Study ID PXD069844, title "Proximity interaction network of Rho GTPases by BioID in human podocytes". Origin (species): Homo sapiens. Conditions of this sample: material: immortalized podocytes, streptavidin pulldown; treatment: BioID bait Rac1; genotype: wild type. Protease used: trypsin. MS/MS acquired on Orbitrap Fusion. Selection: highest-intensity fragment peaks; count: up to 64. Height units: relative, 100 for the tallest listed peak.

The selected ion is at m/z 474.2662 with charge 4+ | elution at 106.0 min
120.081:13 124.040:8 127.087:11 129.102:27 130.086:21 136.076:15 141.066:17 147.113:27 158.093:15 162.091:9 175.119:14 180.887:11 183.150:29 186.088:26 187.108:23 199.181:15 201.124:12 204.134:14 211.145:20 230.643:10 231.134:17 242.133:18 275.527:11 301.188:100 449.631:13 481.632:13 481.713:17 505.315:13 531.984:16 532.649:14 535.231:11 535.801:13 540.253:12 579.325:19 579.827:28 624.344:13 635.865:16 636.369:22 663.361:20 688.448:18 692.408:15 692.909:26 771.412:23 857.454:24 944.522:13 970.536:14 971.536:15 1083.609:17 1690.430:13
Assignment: NADPILISLK(+58.01)HGYIPGK
Chance of being right: 70%
Measured neutral mass: 1893.036 Da
Ions assigned:
120.081 13 unknown
124.040 8 unknown
127.087 11 unknown
129.102 27 y1-H2O
130.086 21 y1-NH3
136.076 15 Imm-Y
141.066 17 unknown
147.113 27 y1
158.093 15 a2
162.091 9 unknown
175.119 14 unknown
180.887 11 unknown
183.150 29 unknown
186.088 26 b2
187.108 23 y2-NH3
199.181 15 unknown
201.124 12 unknown
204.134 14 y2
211.145 20 unknown
230.643 10 unknown
231.134 17 unknown
242.133 18 unknown
275.527 11 unknown
301.188 100 y3
449.631 13 unknown
481.632 13 unknown
481.713 17 unknown
505.315 13 unknown
531.984 16 y14^3
532.649 14 unknown
535.231 11 unknown
535.801 13 y9^2
540.253 12 unknown
579.325 19 y10^2
579.827 28 unknown
624.344 13 b6
635.865 16 y11^2
636.369 22 y11^2+i
663.361 20 unknown
688.448 18 unknown
692.408 15 y12^2
692.909 26 unknown
771.412 23 y7
857.454 24 unknown
944.522 13 unknown
970.536 14 unknown
971.536 15 unknown
1083.609 17 unknown
1690.430 13 unknown